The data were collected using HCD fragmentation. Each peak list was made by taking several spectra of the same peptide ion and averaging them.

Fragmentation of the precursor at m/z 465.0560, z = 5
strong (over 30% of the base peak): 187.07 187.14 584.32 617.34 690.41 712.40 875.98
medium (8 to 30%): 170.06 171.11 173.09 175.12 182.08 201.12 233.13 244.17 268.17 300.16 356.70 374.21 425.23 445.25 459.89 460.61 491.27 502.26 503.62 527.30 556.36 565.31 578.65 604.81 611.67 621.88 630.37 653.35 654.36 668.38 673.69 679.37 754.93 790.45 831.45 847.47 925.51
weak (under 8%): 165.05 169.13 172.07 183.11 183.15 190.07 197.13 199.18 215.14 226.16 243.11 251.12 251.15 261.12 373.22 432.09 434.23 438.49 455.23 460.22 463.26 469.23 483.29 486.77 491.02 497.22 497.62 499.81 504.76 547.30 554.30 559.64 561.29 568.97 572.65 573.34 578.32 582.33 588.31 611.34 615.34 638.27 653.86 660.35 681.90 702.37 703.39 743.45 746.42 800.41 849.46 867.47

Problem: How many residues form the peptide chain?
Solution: The peptide is 23 residues long.

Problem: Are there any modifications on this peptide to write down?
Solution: None to report.

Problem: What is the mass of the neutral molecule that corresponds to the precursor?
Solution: First m/z − 1.00728, then × 5: 2320.244 Da.

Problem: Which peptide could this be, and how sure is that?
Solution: ATLGEVGNAEHMLRVLGKAGAAR
Probability correct: 99%

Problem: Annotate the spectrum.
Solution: 175.12: y_1, 374.21: y_4, 445.25: y_5, 630.37: y_7, 743.45: y_8, 499.81: y_10^2+, 556.36: y_11^2+, 621.88: y_12^2+, 690.41: y_13^2+, 460.61: y_13^3+, 754.93: y_14^2+, 503.62: y_14^3+, 790.45: y_15^2+, 527.30: y_15^3+, 847.47: y_16^2+, 565.31: y_16^3+, 875.98: y_17^2+, 584.32: y_17^3+, 925.51: y_18^2+, 617.34: y_18^3+, 660.35: y_19^3+, 679.37: y_20^3+, 173.09: b_2, 681.90: y_13-17^2+, 867.47: y_17-17^2+, 268.17: b_3-18, 171.11: int(LG), 172.07: int(GN), 187.07: int(GE), 187.14: int(TL-28), 197.13: int(TL-18), 215.14: int(TL), 243.11: int(GNA), 300.16: int(LGE)

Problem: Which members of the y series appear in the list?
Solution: y1, y4, y5, y7, y8, y10, y11, y12, y13, y14, y15, y16, y17, y18, y19 and y20.

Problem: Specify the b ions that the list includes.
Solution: b2.

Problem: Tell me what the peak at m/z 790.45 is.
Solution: The peak at m/z 790.45 is the ion y_15^2+, which here means the last 15 residues (AEHMLRVLGKAGAAR), charge 2+.